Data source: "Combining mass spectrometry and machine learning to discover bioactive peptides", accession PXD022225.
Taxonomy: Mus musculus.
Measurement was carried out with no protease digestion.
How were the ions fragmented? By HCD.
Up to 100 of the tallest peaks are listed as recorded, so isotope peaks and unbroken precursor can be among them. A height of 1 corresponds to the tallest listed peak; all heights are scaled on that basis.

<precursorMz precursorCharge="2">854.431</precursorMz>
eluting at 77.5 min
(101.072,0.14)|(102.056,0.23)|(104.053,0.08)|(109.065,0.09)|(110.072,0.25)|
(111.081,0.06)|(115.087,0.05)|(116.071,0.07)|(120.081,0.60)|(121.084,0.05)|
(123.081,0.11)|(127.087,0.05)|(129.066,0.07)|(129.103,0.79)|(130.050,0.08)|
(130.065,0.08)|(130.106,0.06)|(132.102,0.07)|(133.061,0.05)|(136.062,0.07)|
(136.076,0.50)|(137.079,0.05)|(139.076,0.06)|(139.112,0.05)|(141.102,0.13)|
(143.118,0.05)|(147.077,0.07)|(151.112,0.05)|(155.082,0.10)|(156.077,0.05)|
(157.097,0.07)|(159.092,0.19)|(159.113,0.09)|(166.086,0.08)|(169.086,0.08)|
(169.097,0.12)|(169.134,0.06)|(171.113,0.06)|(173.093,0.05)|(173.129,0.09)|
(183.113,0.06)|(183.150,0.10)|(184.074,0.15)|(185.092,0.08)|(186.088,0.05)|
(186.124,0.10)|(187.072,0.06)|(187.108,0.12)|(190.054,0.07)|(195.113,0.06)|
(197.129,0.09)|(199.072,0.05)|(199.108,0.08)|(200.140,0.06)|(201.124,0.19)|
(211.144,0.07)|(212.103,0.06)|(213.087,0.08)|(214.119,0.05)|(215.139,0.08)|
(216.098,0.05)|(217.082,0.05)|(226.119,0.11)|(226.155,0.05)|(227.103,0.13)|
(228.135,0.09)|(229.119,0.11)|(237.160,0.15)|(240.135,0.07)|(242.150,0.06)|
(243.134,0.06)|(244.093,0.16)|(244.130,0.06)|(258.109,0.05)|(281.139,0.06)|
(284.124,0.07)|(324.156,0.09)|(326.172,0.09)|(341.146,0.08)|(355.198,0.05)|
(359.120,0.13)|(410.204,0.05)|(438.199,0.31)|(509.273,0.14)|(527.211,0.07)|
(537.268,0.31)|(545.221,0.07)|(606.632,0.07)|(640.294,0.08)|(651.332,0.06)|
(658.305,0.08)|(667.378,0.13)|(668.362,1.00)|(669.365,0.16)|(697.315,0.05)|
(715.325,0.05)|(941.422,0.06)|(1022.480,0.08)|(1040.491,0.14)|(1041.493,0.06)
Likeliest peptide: SVDQDLGPEVPPENVL
ID confidence: near certain
Runners-up: none close
Modified residues: none
Monoisotopic mass: 1706.8363 Da
Explained intensity: 33%
Measured neutral mass: 1706.847 Da
Stretches of unproven order: S1-V2, D3-D5, P8-E9, P11-V15
Peak identities: [(101.072, "Q immonium"), (102.056, "E immonium"), (132.102, "y1"), (159.113, "a2"), (169.097, "b2-H2O"), (187.108, "b2"), (284.124, "b3-H2O"), (324.156, "internal-PPE"), (326.172, "internal-PEV"), (341.146, "internal-PEN"), (359.120, "internal-DQD"), (438.199, "internal-PPEN"), (527.211, "b5-H2O"), (537.268, "internal-PPENV"), (545.221, "b5"), (640.294, "b6-H2O"), (651.332, "y6-NH3"), (658.305, "b6"), (668.362, "y6"), (669.365, "y6 isotope"), (697.315, "b7-H2O"), (715.325, "b7"), (941.422, "b9"), (1022.480, "b10-H2O"), (1040.491, "b10"), (1041.493, "b10 isotope")]